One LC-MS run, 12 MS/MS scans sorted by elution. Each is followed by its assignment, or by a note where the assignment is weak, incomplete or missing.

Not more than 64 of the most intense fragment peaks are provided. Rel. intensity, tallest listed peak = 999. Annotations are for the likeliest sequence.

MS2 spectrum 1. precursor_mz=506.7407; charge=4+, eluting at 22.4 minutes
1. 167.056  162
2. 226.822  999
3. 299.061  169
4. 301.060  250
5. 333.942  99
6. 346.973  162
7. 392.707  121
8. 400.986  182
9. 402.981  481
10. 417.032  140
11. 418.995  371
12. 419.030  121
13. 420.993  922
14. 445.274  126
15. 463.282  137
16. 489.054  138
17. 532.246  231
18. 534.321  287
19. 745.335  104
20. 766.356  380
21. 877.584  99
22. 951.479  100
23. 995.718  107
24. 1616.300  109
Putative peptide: unidentified

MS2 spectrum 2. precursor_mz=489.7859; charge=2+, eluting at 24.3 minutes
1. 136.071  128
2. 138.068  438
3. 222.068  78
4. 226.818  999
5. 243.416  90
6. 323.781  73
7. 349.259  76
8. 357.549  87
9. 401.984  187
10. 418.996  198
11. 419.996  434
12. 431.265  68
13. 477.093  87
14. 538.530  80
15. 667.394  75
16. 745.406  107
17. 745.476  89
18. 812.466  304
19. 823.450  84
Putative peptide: unassigned

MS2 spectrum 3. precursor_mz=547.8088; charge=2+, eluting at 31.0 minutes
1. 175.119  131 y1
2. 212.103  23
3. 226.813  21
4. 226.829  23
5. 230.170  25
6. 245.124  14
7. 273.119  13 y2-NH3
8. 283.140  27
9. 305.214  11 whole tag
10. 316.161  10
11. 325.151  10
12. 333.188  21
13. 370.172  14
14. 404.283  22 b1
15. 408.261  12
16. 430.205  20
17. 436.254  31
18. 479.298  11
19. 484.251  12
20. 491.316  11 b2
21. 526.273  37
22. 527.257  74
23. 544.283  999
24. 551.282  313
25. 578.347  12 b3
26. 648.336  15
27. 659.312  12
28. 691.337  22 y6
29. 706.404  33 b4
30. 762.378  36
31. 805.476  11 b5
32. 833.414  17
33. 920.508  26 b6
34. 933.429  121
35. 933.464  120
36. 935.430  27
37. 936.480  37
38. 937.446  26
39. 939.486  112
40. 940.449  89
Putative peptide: [+304.2071]-VSSQVDR
Reliability: 85%
Alternative assignments: none close
Elemental formula: C39[13C]7H80N12[15N]2O16 | Protein's organism: Bdellovibrio bacteriovorus
Likely also present: [+304.2071]-MDPNASR/2 at m/z 547.78, with y3 333.188, y5 544.283, b2 551.282, b3 648.336, y6 659.312, b4 762.378, b5 833.414

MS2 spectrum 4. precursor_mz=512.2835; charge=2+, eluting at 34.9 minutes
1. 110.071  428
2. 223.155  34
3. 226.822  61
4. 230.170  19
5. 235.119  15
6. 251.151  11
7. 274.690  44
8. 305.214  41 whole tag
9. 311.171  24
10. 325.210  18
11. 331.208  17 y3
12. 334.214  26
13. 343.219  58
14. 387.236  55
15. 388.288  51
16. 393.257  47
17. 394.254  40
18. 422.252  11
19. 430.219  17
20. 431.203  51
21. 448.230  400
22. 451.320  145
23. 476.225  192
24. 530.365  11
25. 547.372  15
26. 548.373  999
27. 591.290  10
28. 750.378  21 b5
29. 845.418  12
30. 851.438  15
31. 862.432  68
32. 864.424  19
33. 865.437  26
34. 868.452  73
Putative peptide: [+304.2071]-MAGEGVR
Reliability: 35%
Alternative assignments: none close

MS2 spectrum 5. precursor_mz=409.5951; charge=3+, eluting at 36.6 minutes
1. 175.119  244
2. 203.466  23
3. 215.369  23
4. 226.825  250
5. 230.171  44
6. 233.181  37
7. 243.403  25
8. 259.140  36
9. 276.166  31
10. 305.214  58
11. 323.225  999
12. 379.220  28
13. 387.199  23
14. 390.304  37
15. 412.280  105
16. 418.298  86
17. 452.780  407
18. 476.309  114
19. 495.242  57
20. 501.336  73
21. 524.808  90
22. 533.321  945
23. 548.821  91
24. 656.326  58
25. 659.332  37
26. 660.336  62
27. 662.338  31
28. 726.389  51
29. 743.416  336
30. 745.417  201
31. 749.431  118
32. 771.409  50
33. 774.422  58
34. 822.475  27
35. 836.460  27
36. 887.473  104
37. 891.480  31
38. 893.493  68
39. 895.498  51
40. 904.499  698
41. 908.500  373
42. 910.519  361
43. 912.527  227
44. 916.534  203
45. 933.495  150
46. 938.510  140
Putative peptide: unknown

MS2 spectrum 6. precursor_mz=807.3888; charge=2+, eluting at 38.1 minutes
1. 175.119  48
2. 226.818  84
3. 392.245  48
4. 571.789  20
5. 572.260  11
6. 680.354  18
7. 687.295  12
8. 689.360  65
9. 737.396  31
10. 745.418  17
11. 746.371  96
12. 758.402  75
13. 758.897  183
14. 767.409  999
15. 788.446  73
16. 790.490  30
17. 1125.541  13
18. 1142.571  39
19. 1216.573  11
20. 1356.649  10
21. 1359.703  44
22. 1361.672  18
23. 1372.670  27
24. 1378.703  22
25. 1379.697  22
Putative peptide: unassigned

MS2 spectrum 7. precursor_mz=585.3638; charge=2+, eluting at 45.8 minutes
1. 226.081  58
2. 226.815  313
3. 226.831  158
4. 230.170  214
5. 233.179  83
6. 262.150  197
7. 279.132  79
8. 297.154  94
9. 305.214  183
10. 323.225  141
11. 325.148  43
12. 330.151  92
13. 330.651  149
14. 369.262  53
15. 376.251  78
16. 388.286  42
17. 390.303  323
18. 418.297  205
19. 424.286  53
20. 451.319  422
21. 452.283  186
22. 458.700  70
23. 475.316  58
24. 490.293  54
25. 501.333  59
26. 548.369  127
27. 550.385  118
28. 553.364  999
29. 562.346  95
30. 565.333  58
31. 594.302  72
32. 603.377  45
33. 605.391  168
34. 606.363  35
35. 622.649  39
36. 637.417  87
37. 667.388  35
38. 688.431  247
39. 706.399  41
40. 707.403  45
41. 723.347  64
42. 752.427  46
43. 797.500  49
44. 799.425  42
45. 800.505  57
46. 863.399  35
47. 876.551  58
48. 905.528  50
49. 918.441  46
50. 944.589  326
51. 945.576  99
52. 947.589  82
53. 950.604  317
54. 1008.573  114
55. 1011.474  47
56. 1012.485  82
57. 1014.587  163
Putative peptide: no confident match

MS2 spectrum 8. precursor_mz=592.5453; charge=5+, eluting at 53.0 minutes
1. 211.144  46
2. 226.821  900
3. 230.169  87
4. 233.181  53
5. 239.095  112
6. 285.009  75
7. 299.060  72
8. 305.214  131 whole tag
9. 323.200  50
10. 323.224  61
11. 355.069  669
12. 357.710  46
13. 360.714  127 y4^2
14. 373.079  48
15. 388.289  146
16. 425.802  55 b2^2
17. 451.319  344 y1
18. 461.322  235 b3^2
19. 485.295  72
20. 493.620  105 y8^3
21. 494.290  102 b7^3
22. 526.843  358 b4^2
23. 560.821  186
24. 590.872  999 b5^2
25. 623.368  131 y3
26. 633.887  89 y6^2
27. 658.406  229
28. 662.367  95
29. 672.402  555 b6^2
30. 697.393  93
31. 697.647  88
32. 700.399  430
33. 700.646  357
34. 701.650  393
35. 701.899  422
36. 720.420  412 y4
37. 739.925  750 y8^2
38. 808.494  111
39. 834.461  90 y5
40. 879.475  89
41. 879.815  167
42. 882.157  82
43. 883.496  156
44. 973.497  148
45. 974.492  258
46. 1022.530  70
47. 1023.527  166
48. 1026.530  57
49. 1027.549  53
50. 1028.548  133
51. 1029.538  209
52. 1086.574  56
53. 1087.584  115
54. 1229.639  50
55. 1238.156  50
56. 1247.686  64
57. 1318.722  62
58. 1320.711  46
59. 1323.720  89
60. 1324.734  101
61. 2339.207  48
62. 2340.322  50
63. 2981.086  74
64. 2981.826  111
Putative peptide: [+304.2071]-K[+304.2071]LAMQYHPDK[+304.2071]NPGDK[+304.2071]
Reliability: 99%
Alternative assignments: none close
Elemental formula: C108[13C]28H220N26[15N]8O35S | Protein's organism: Bdellovibrio bacteriovorus

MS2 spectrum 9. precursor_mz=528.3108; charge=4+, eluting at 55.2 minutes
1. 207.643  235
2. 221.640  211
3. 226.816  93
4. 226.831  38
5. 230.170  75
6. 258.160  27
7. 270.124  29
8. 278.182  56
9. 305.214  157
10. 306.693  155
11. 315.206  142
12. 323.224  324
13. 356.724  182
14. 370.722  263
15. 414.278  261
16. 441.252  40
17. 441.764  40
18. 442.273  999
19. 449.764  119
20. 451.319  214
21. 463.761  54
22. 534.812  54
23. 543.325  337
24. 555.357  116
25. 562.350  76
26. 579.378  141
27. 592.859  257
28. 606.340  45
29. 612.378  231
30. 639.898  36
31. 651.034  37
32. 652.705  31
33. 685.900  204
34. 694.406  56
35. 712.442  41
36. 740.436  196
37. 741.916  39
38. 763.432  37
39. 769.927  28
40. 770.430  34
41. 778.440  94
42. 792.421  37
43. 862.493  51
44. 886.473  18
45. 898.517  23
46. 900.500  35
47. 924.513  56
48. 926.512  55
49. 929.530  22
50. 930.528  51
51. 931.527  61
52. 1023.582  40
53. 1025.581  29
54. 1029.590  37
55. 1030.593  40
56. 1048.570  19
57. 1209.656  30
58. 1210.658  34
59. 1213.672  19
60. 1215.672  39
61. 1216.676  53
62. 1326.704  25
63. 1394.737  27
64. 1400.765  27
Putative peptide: no peptide assigned

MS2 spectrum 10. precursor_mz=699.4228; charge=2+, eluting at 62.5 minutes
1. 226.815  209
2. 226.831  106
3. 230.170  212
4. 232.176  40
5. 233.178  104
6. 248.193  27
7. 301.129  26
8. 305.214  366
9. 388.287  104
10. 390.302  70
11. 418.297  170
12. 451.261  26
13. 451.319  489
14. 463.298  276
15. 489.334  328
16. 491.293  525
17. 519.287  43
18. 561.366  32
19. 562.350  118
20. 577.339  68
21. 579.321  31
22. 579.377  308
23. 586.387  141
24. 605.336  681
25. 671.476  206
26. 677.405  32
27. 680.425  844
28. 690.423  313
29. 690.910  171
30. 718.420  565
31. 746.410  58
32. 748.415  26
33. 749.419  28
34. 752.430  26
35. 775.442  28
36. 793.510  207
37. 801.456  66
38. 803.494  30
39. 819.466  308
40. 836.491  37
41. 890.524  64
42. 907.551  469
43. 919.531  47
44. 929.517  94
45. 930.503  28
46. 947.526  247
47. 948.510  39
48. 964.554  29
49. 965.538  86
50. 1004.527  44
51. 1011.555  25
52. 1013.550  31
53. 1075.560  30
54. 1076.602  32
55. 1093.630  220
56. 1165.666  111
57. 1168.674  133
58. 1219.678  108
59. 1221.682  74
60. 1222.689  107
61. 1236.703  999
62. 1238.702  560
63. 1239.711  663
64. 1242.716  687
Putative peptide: no peptide assigned

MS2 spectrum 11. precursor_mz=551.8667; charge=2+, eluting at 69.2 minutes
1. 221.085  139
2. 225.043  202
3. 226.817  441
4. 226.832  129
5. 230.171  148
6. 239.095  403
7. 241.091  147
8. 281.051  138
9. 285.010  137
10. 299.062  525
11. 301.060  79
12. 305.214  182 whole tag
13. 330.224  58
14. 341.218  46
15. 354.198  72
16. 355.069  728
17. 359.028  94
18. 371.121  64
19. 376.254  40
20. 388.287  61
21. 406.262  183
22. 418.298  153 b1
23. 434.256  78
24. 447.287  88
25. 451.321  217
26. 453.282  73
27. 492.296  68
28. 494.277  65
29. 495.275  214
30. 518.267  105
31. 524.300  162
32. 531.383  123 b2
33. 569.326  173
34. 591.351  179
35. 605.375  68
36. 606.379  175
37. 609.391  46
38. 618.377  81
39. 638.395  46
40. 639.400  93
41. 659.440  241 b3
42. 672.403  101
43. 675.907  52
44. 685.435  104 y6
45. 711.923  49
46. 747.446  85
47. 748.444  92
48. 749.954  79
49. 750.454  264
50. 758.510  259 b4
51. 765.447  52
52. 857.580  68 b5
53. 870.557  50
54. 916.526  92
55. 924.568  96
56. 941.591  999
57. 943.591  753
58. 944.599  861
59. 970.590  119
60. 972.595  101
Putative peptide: [+304.2071]-LLQVVAR
Reliability: 45%
Alternative assignments: none close

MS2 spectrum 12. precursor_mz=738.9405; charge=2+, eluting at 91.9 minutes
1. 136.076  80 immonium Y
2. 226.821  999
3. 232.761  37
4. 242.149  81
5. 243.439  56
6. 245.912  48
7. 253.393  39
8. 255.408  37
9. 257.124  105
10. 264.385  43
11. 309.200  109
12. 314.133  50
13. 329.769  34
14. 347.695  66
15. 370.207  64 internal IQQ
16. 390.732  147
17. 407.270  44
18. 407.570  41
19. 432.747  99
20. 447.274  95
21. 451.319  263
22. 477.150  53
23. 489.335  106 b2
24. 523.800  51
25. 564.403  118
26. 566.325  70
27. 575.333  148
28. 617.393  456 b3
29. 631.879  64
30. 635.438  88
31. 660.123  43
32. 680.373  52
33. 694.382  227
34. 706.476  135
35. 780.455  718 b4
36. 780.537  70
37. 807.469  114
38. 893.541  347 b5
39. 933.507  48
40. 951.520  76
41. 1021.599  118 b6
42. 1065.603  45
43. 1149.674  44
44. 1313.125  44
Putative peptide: [+304.2071]-ALQYIQQLVP
Reliability: 90%
Alternative assignments: none close
Elemental formula: C63[13C]7H114N14[15N]2O18 | Protein's organism: Bdellovibrio bacteriovorus
Likely also present: [+304.2071]-FNQIGSLTETLAAIK[+304.2071]/3 at m/z 738.77, with y1 451.319, y2 564.403, b2 566.325, y3 635.438, b3 694.382, y4 706.476, b4 807.469, b6 951.520

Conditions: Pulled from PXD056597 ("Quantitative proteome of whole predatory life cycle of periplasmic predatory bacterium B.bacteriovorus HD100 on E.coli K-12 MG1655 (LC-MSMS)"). The sample was obtained from Bdellovibrio bacteriovorus HD100. Cleavage enzyme: trypsin. The experiment used Orbitrap Fusion Lumos as its mass spectrometer.